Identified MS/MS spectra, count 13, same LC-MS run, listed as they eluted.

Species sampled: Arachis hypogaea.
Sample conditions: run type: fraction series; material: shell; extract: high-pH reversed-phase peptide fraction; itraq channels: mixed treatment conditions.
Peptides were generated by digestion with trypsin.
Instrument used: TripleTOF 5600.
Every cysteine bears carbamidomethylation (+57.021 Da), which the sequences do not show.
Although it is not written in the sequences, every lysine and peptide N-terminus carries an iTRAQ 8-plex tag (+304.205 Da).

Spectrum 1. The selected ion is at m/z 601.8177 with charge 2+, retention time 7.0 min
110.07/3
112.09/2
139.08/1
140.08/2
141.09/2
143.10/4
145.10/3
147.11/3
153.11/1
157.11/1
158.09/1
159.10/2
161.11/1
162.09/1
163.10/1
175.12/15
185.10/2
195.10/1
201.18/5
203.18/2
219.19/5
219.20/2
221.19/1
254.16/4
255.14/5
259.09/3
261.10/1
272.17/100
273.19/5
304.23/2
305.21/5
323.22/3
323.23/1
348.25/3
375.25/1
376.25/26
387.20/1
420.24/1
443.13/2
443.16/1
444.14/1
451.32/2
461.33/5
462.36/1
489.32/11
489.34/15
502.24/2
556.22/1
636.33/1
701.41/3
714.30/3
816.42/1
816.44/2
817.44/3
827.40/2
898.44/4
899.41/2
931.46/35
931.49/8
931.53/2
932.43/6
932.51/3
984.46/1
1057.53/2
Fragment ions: 272.17 (y2); 931.46 (b6); 376.25 (b1); 175.12 (y1); 489.34 (b2); 305.21 (cleaved tag); 461.33 (a2); 255.14 (y2-NH3); 254.16 (y2-H2O); 714.30 (y6); 701.41 (b4); 348.25 (a1); 827.40 (y7); 112.09 (imm(R-NH3)); 816.44 (b5); 387.20 (y3)
Best hit: ALPDDDPR
Probability correct: 98%
Mass error: -3.1 ppm; Cleavages seen: 6 of 7; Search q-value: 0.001; Neutral mass: 1201.621 Da

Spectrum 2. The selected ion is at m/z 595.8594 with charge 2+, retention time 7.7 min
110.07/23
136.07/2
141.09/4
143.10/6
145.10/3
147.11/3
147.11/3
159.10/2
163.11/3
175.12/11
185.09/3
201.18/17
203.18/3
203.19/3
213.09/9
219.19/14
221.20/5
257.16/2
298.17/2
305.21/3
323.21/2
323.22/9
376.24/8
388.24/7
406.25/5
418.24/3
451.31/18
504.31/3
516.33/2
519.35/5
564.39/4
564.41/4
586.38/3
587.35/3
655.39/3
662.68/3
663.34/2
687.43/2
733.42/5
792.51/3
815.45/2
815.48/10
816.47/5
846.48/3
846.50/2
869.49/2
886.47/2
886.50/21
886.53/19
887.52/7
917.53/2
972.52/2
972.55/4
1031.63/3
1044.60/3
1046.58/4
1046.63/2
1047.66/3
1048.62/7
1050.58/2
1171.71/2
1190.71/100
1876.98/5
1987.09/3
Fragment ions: 1190.71 (parent); 175.12 (y1); 815.48 (y8); 376.24 (b1); 733.42 (b5); 504.31 (b2); 587.35 (parent-NH3 2+); 846.50 (b6); 917.53 (b7); 257.16 (y2-NH3)
Best hit: AQTAGIAVR
Probability correct: 90%
Mass error: -3.6 ppm; Cleavages seen: 6 of 8; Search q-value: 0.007; Neutral mass: 1189.704 Da

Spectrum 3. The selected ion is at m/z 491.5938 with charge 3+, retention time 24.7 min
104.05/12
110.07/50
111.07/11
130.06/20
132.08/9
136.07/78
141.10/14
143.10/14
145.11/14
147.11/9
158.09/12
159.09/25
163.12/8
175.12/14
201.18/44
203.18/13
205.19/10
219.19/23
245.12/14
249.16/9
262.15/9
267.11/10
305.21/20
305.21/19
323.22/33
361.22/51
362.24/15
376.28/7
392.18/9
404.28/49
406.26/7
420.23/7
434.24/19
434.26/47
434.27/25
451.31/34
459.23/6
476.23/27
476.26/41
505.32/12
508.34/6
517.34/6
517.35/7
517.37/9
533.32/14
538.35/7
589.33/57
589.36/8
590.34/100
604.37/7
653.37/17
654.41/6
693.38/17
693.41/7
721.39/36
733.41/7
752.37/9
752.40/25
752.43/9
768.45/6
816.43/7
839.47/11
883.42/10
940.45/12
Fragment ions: 590.34 (b3); 136.07 (imm(Y)); 589.33 (y5); 361.22 (y3); 434.26 (b1); 476.26 (y4); 721.39 (b4); 752.40 (y6); 305.21 (cleaved tag); 245.12 (y2-NH3); 175.12 (y1); 533.32 (b2); 104.05 (imm(M)); 505.32 (a2); 940.45 (y8); 158.09 (y1-NH3); 883.42 (y7); 262.15 (y2); 406.26 (a1); 459.23 (y4-NH3)
Best hit: EVGMYLDVSR
Probability correct: 99%
Mass error: -3.5 ppm; Cleavages seen: 9 of 9; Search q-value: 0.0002; Neutral mass: 1471.760 Da

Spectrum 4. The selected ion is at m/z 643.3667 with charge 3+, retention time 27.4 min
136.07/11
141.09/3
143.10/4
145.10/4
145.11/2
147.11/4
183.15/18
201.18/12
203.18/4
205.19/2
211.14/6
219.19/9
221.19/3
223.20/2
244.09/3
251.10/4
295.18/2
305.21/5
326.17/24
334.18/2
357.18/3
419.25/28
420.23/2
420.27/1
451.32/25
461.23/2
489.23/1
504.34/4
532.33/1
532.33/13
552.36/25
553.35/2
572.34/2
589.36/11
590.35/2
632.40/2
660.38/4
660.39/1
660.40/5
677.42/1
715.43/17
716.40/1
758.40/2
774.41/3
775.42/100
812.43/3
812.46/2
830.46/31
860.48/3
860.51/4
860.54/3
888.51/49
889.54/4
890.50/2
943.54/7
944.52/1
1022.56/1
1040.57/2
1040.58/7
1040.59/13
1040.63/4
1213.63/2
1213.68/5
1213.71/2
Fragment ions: 775.42 (b5); 888.51 (b6); 830.46 (y4); 419.25 (b1); 451.32 (y1); 552.36 (y2); 326.17 (DLP internal); 183.15 (LP-CO internal); 715.43 (y3); 532.33 (b2); 1040.59 (y6); 589.36 (b3); 136.07 (imm(Y)); 943.54 (y5); 211.14 (LP internal); 660.40 (b4); 1213.68 (b9); 504.34 (a2); 860.51 (a6); 357.18 (LGAD internal); 812.43 (y4-H2O); 758.40 (b5-NH3); 632.40 (a4); 572.34 (b3-NH3)
Best hit: NLGADLPIDYTK
Probability correct: 99%
Mass error: -4.8 ppm; Cleavages seen: 11 of 11; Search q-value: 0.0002; Organism: Arachis hypogaea; Neutral mass: 1927.078 Da

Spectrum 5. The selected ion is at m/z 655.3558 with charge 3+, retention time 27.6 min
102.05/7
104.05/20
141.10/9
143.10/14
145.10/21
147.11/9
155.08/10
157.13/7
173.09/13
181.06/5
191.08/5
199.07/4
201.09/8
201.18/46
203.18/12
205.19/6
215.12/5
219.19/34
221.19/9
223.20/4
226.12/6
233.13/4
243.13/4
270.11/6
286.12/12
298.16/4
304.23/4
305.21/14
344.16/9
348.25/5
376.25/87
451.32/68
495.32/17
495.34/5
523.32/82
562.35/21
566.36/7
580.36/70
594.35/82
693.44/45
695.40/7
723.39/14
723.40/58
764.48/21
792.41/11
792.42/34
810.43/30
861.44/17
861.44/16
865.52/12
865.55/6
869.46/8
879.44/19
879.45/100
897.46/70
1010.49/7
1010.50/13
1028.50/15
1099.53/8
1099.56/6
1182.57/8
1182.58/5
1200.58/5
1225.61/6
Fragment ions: 879.45 (b6-H2O); 376.25 (b1); 594.35 (b3); 523.32 (b2); 897.46 (b6); 580.36 (y2); 451.32 (y1); 723.40 (b4); 693.44 (y3); 792.42 (b5-H2O); 810.43 (b5); 764.48 (y4); 562.35 (y2-H2O); 104.05 (imm(M)); 495.32 (a2); 1028.50 (b7); 305.21 (cleaved tag); 173.09 (AT internal); 1010.50 (b7-H2O); 865.52 (y5); 155.08 (AT-H2O internal); 869.46 (a6); 201.09 (AE internal); 1099.53 (b8); 566.36 (a3); 102.05 (imm(E)); 695.40 (a4); 1182.58 (b9-H2O); 1200.58 (b9); 348.25 (a1); 243.13 (LE internal)
Best hit: AFAESSMATALEK
Probability correct: 99%
Mass error: -4.6 ppm; Cleavages seen: 12 of 12; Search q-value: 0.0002; Organism: Arachis hypogaea; Neutral mass: 1963.046 Da

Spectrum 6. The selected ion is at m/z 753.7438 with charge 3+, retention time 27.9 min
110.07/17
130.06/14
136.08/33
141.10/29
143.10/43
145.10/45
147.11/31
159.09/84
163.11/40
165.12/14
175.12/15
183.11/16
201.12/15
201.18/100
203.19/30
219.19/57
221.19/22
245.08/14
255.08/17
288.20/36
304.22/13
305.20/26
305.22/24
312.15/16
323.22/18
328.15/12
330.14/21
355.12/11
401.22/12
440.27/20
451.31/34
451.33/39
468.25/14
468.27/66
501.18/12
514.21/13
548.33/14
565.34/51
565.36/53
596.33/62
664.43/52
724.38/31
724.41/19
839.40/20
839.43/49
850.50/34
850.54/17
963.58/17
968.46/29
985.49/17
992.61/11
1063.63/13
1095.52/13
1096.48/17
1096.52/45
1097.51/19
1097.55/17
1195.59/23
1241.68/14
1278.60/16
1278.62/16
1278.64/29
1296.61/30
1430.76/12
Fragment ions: 159.09 (imm(W)); 468.27 (b1); 596.33 (b2); 565.36 (y2); 664.43 (y3); 839.43 (b4); 1096.52 (b6); 451.33 (y1); 850.50 (y4); 136.08 (imm(Y)); 724.38 (b3); 968.46 (b5); 1195.59 (b7); 440.27 (a1); 963.58 (y5); 1278.62 (b8-H2O); 548.33 (y2-NH3)
Best hit: YQQDEQVTLWVNK
Probability correct: 99%
Mass error: -2.7 ppm; Cleavages seen: 12 of 12; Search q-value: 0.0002; Neutral mass: 2258.210 Da

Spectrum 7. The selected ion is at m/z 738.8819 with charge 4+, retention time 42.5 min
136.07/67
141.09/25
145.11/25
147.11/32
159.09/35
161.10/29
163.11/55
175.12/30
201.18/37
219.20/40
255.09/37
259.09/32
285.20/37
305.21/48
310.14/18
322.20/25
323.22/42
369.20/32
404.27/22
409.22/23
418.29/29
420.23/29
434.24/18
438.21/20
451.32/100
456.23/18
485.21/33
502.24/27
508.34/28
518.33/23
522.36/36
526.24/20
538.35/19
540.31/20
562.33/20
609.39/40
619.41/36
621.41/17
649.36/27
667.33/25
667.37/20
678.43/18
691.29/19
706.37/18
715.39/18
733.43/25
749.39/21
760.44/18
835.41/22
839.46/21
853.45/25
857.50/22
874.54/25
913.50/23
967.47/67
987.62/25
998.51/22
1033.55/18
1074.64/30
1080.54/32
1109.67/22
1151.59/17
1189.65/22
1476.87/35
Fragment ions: 451.32 (y1); 967.47 (b6); 305.21 (cleaved tag); 609.39 (y3); 159.09 (imm(W)); 485.21 (PSNW internal); 1080.54 (b7); 508.34 (y2); 649.36 (b4-H2O); 853.45 (b5); 1189.65 (y8); 857.50 (y5); 1151.59 (b8)
Best hit: SSTSWNIAPSNWQFGQTFTGK
Probability correct: 90%
Mass error: -1.4 ppm; Cleavages seen: 9 of 20; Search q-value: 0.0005; Organism: Arachis hypogaea; Neutral mass: 2951.498 Da

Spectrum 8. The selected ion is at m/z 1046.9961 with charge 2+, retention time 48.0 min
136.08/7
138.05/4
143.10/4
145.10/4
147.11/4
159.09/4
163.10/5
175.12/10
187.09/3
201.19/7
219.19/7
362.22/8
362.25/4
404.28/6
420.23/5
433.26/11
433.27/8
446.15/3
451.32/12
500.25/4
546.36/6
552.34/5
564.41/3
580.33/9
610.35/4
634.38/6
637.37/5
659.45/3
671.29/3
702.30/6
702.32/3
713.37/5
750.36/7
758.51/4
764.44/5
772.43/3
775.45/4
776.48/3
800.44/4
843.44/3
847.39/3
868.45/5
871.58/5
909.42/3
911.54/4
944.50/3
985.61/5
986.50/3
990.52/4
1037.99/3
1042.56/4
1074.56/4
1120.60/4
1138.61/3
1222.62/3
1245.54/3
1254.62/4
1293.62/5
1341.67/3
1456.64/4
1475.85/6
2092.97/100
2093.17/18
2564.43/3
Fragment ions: 175.12 (y1); 580.33 (b3); 433.27 (b2); 136.08 (imm(Y)); 552.34 (a3); 637.37 (b4); 1456.64 (y12); 1254.62 (b9); 1037.99 (parent-H2O 2+)
Best hit: GAFGYGSYFSLSMMDR
Probability correct: 90%
Mass error: +3.6 ppm; Cleavages seen: 5 of 15; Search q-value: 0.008; Neutral mass: 2091.978 Da

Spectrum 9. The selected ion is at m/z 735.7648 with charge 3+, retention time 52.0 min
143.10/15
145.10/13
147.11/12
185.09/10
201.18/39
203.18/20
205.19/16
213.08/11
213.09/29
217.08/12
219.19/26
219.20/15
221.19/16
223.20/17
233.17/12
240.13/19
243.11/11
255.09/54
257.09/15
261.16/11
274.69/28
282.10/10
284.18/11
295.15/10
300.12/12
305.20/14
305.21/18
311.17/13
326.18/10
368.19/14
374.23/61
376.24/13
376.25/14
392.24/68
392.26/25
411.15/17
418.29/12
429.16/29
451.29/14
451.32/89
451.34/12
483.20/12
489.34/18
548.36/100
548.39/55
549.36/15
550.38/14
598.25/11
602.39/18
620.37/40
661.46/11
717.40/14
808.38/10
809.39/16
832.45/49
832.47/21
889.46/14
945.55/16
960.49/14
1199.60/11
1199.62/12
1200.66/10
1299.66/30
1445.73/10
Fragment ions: 451.32 (y1); 832.45 (b5); 620.37 (b3); 489.34 (b2); 305.21 (cleaved tag); 945.55 (b6); 376.25 (b1); 550.38 (y2)
Best hit: AIMPDIVNQLANAVK
Probability correct: 99%
Mass error: -3.9 ppm; Cleavages seen: 7 of 14; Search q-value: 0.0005; Organism: Arachis hypogaea; Neutral mass: 2204.273 Da

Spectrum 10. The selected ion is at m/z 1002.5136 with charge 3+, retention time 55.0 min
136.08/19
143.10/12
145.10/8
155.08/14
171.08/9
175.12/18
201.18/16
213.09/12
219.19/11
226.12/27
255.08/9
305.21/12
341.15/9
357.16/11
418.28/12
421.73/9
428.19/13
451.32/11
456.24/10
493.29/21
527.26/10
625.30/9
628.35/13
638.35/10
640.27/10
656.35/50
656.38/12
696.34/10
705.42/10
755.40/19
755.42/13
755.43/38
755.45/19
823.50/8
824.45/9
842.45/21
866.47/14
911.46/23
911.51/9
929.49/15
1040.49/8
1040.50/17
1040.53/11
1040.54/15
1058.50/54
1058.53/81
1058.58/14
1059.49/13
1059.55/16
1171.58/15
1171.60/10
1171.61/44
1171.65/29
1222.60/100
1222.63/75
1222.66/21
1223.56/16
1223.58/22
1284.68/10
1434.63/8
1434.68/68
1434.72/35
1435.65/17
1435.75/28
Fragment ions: 1222.60 (y11); 1058.53 (b7); 1434.68 (y13); 656.35 (b3); 1171.61 (b8); 755.43 (b4); 226.12 (PGA internal); 911.46 (b6-H2O); 493.29 (b2); 842.45 (b5); 136.08 (imm(Y)); 175.12 (y1); 929.49 (b6); 866.47 (y7); 155.08 (PG internal); 628.35 (a3); 213.09 (PD internal); 305.21 (cleaved tag); 357.16 (PGAM internal); 1040.53 (b7-H2O); 527.26 (PGAMAV internal); 1284.68 (b9); 638.35 (b3-H2O); 696.34 (y5); 824.45 (b5-H2O); 341.15 (DPGA internal); 625.30 (y4)
Best hit: STYVSSELLSTVPDPGAMAVATWYR
Probability correct: 99%
Mass error: +1.0 ppm; Cleavages seen: 14 of 24; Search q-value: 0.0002; Neutral mass: 3004.519 Da

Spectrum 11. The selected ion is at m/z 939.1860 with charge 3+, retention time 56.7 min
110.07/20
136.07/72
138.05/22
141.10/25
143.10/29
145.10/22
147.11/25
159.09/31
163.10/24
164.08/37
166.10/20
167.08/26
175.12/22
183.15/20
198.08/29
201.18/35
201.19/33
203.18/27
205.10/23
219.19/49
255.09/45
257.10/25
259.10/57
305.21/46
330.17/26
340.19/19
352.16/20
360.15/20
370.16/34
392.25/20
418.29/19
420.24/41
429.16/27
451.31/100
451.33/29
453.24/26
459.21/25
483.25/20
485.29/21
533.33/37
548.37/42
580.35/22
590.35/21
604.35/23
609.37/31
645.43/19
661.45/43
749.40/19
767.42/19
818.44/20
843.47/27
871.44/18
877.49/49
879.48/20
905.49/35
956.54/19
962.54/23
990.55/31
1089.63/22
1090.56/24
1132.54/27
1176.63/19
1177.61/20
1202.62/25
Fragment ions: 451.31 (y1); 136.07 (imm(Y)); 877.49 (b6); 305.21 (cleaved tag); 661.45 (y3); 533.33 (b2); 990.55 (b7); 418.29 (b1); 1176.63 (b9)
Best hit: LDVMGGIADYSGSLVLQMPIK
Probability correct: 90%
Mass error: -4.4 ppm; Cleavages seen: 7 of 20; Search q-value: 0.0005; Neutral mass: 2814.536 Da

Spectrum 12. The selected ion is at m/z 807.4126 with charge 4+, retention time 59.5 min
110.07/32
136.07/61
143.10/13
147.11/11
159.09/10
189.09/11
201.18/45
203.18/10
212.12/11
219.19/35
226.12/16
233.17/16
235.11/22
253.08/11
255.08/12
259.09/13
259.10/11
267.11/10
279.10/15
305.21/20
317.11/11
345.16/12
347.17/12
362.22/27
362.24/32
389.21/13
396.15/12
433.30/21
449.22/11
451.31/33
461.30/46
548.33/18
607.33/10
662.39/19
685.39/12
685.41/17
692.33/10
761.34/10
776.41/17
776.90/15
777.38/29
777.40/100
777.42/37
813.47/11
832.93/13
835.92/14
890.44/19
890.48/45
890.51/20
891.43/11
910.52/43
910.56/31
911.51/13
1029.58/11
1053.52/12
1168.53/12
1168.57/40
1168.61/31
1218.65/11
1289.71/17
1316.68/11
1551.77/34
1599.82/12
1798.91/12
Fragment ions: 777.40 (b5); 136.07 (imm(Y)); 461.30 (b2); 890.48 (b6); 910.52 (y5); 1168.57 (b8); 451.31 (y1); 110.07 (imm(H)); 362.24 (b1); 433.30 (a2); 305.21 (cleaved tag); 662.39 (b4); 548.33 (b3); 685.41 (y3); 226.12 (PQ internal); 279.10 (YD internal); 835.92 (y11 2+); 259.09 (EE internal); 1599.82 (y10); 1053.52 (b7); 1798.91 (y12); 396.15 (EEH internal); 347.17 (QAF internal); 813.47 (y4); 891.43 (y12-NH3 2+); 692.33 (y20 4+); 267.11 (EH internal)
Best hit: GVSNDLYDFIQAFFEEHPQYAK
Probability correct: 99%
Mass error: -0.6 ppm; Cleavages seen: 15 of 21; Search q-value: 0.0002; Neutral mass: 3225.621 Da

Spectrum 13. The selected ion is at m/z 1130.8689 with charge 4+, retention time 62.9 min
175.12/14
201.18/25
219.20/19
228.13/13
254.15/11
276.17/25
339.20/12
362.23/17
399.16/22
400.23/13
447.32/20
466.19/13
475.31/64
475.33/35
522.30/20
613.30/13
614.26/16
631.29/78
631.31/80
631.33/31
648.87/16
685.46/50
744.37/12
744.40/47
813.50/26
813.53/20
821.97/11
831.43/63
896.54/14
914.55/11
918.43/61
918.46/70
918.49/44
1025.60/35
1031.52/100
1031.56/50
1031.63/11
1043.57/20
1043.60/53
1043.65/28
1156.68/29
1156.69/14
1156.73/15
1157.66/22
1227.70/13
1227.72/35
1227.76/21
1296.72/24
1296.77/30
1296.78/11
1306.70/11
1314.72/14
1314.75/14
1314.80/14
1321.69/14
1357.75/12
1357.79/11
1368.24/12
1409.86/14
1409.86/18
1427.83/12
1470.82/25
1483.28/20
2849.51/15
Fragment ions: 1031.52 (y9); 631.31 (y5); 918.46 (y8); 831.43 (y7); 1043.60 (b7); 685.46 (b4); 744.40 (y6); 1227.72 (b9); 475.33 (b2); 1025.60 (b7-H2O); 1296.77 (b10-H2O); 813.50 (b5); 1470.82 (y13); 276.17 (y2); 1483.28 (y24 2+); 447.32 (a2); 362.23 (b1); 1314.75 (b10); 1409.86 (b11-H2O); 1156.69 (b8); 175.12 (y1); 896.54 (b6-H2O); 228.13 (LN internal); 613.30 (y5-H2O); 1427.83 (b11); 1368.24 (b20 2+); 1357.75 (y12); 914.55 (b6)
Best hit: GLPIQTEIASLQSSLEDTDKDSILNLVLSSLPEETR
Probability correct: 99%
Mass error: +2.1 ppm; Cleavages seen: 21 of 35; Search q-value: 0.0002; Neutral mass: 4519.446 Da